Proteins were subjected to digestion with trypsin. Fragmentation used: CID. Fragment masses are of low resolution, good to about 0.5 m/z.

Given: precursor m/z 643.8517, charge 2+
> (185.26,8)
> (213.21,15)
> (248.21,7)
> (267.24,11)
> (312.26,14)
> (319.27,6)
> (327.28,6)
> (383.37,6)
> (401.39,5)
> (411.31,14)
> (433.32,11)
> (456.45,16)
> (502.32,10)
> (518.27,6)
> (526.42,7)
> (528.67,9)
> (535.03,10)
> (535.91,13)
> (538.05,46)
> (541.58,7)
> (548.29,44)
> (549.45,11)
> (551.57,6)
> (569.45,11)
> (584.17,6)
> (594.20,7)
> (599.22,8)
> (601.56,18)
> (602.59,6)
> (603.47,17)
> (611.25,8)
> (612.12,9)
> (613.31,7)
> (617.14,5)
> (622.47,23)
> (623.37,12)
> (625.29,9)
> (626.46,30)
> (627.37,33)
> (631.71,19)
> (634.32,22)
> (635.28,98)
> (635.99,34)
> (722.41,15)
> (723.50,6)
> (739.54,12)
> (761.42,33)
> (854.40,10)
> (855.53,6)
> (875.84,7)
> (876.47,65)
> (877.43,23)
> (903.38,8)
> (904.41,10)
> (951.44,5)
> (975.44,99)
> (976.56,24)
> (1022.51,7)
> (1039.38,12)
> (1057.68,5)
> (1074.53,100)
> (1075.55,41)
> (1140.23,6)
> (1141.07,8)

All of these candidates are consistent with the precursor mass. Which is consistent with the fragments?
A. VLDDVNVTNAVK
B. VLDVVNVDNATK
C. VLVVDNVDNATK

Choose C, VLVVDNVDNATK. In terms of matched b and y ions, the counts are 6 for A, 14 for B and 18 for C.

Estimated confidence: 99%
Ion assignments: a2 at 185.26; b2 at 213.21; y2 at 248.21; b3 at 312.26; y3 at 319.27; a4 at 383.37; b4 at 411.31; y4 at 433.32; b5 at 526.42; y10++ at 538.05; y5 at 548.29; y5 isotope at 549.45; b6-H2O at 622.47; p-H2O++ at 635.28; b7-NH3 at 722.41; b7-NH3 isotope at 723.50; b7 at 739.54; y7 at 761.42; b8 at 854.40; b8 isotope at 855.53; y8 at 876.47; y8 isotope at 877.43; b9-NH3 at 951.44; y9 at 975.44; y9 isotope at 976.56; b10-NH3 at 1022.51; y10-NH3 at 1057.68; y10 at 1074.53; y10 isotope at 1075.55